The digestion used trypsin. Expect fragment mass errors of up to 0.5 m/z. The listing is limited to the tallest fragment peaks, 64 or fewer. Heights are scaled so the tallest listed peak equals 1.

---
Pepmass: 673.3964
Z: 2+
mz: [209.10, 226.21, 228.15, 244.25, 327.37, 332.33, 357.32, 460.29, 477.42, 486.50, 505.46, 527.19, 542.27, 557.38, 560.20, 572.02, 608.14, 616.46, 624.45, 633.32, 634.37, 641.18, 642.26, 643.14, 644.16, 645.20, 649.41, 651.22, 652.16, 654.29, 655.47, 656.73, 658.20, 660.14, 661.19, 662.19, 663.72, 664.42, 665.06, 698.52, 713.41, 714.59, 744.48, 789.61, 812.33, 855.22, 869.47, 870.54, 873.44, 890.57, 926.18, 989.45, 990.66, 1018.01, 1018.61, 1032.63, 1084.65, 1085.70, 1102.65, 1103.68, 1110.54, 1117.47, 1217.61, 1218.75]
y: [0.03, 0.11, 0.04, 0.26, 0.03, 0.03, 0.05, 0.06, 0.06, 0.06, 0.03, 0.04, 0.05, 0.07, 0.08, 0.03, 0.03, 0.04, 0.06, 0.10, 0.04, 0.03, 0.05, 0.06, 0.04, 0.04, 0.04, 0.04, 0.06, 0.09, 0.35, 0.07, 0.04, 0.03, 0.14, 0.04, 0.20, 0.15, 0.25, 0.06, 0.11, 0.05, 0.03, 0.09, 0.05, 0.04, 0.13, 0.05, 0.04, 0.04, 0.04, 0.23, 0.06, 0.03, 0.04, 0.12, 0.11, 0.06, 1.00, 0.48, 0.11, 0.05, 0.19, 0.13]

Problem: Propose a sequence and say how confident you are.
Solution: KGQYGVGVTVLPK - confident

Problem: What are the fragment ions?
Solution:
1102.65 b11
1103.68 b11+i
244.25 y2
989.45 b10
1217.61 y12
664.42 prec-H2O^2
869.47 y9
1218.75 y12+i
1032.63 y10
226.21 y2-H2O
713.41 y7
1084.65 b11-H2O
633.32 b6
789.61 b8
557.38 y5
460.29 b4-NH3
477.42 b4
714.59 y7+i
870.54 y9+i
634.37 b6+i
616.46 b6-NH3
873.44 b9-NH3
890.57 b9

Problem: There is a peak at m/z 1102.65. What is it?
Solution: It is b11 at m/z 1102.65: the first 11 residues (KGQYGVGVTVL), charge 1+.

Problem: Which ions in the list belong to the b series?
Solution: b4, b6, b8, b9, b10 and b11.

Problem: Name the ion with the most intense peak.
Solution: m/z 1102.65 is identified as b11, representing the first 11 residues (KGQYGVGVTVL), charge 1+.